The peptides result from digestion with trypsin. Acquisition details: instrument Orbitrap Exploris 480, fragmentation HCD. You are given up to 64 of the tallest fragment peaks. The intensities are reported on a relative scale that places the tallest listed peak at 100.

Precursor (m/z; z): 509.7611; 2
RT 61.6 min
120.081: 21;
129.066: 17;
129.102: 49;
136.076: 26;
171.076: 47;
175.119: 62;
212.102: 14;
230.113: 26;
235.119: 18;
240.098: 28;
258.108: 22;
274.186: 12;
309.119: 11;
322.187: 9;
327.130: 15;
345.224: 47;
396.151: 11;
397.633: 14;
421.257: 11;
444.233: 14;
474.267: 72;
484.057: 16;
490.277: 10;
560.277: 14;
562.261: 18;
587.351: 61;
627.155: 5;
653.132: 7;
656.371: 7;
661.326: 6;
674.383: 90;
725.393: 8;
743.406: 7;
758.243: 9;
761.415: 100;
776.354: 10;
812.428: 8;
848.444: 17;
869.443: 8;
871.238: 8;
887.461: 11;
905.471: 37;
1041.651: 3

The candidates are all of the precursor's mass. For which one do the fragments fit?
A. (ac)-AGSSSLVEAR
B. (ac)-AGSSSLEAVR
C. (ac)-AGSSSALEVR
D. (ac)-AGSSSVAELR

Answer: B, (ac)-AGSSSLEAVR.

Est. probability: 99%
Peak identities: [(761.42, "y7+"), (674.38, "y6+"), (474.27, "y4+"), (175.12, "y1+"), (587.35, "y5+"), (171.08, "b2+"), (345.22, "y3+"), (905.47, "y9+"), (240.10, "b3-H2O+"), (230.11, "a3+"), (258.11, "b3+"), (848.44, "y8+"), (327.13, "b4-H2O+"), (444.23, "y9-H2O++"), (274.19, "y2+"), (887.46, "y9-H2O+"), (743.41, "y7-H2O+"), (656.37, "y6-H2O+")]